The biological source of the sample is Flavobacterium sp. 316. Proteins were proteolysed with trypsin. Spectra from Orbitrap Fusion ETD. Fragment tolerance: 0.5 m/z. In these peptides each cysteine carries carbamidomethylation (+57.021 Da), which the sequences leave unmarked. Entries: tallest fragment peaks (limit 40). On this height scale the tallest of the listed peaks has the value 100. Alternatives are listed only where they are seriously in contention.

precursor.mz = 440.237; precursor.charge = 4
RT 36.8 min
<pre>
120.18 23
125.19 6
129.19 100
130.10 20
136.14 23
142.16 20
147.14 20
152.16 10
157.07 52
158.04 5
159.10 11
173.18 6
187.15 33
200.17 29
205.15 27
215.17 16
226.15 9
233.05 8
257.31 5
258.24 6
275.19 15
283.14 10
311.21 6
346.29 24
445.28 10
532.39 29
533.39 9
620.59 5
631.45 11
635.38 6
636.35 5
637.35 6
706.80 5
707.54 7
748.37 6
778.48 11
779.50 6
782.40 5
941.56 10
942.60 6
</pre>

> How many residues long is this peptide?
A total of 16 residues.

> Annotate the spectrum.
147.14 -> y(1) +K | 275.19 -> y(2) +K | 346.29 -> y(3) +A | 445.28 -> y(4) +V | 532.39 -> y(5) +S | 631.45 -> y(6) +V | 778.48 -> y(7) +F | 941.56 -> y(8) +Y | 215.17 -> b(2) +LT | 129.19 -> y(1)-H2O | 257.31 -> y(2)-H2O | 258.24 -> y(2)-NH3 | 187.15 -> a(2) | 120.18 -> imm(F) | 136.14 -> imm(Y) | 533.39 -> y(5) iso1 | 779.50 -> y(7) iso1 | 942.60 -> y(8) iso1

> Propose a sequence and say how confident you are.
LTMGDGNKYFVSVAKK 0.99

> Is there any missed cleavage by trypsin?
The peptide has 2, after K8 and K15.

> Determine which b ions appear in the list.
b2.

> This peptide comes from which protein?
Uncharacterized protein (NU08_0039, A0A444W4F6, Flavobacterium anhuiense), residues 159 to 174 (shared; other genes: 1).

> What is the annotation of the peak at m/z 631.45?
It is y(6) at m/z 631.45: the last 6 residues (VSVAKK), charge 1+.